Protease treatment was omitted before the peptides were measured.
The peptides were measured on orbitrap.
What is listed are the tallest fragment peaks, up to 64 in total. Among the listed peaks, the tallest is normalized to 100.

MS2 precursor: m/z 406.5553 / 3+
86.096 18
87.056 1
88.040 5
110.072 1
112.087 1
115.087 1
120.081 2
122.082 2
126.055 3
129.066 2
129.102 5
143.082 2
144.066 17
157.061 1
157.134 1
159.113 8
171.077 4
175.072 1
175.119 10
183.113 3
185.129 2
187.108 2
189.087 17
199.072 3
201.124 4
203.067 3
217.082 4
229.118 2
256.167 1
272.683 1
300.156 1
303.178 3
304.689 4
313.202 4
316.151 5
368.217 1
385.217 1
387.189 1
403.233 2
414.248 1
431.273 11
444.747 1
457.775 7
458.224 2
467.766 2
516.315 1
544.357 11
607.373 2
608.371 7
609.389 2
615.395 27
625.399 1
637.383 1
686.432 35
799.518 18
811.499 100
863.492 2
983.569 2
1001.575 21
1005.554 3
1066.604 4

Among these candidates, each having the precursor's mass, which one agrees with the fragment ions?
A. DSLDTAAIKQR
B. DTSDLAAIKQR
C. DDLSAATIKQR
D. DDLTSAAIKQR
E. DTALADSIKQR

It is B, DTSDLAAIKQR.

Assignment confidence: almost certain
Fragment matches: y6 (686.432) | y5 (615.395) | y9 (1001.575) | immonium L/I (86.096) | y7 (799.518) | a2 (189.087) | y3 (431.273) | y4 (544.357) | y1 (175.119) | y8++ (457.775) | internal SDL (316.151) | a1 (88.040) | internal DL-CO (201.124) | b2 (217.082) | internal SD (203.067) | y2 (303.178) | b2-H2O (199.072) | y9-H2O (983.569) | internal DL (229.118) | internal AA (143.082) | internal LA (185.129) | immonium R-NH3 (112.087) | y4++ (272.683) | internal DLA (300.156) | internal SDLA (387.189) | internal LA-CO (157.134) | internal AA-CO (115.087) | internal LAA (256.167) | internal SD-CO (175.072) | y3-NH3 (414.248)